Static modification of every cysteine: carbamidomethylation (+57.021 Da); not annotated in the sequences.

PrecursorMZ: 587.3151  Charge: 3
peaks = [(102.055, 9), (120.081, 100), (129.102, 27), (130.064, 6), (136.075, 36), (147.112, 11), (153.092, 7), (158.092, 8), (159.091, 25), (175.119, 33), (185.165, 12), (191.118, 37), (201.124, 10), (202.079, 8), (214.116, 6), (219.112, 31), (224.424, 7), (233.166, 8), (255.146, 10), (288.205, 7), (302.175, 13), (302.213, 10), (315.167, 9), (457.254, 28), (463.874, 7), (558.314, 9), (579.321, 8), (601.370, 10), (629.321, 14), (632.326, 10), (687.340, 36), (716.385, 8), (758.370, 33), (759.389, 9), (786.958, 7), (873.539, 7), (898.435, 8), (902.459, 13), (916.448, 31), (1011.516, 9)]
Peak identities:
y1+: 175.119
y4+: 457.254
y6+: 687.340
y7+: 758.370
y9+: 916.448
b2+: 219.112
y1-NH3+: 158.092
y2-NH3+: 255.146
y9-H2O+: 898.435
y10-H2O+: 1011.516
a2+: 191.118
internal-SL: 201.124
internal-VN: 214.116
internal-NSL: 315.167
imm E: 102.055
imm F: 120.081
Ranked matches:
1. AFVNSLVLSAATENAPR 90%
Modifications: none | Calculated monoisotopic mass: 1758.9264 Da | Precursor error: -1.7 ppm | Matched intensity: 59% | Backbone bonds with an ion: 6 of 16 | Protein match: Ketoreductase domain-containing protein (PTTT1_LOCUS12679, A0A8J9T1X4) | Organism: Phaeodactylum tricornutum | Neutral mass: 1758.923 Da

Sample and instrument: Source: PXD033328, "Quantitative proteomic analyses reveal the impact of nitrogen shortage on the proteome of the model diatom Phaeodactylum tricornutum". Source organism: Phaeodactylum tricornutum. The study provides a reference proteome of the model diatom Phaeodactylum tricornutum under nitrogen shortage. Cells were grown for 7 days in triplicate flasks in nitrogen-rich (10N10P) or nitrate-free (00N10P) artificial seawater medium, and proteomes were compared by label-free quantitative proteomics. Digestion was done with trypsin. Instrument used: Q Exactive HF. Fragmentation used: HCD.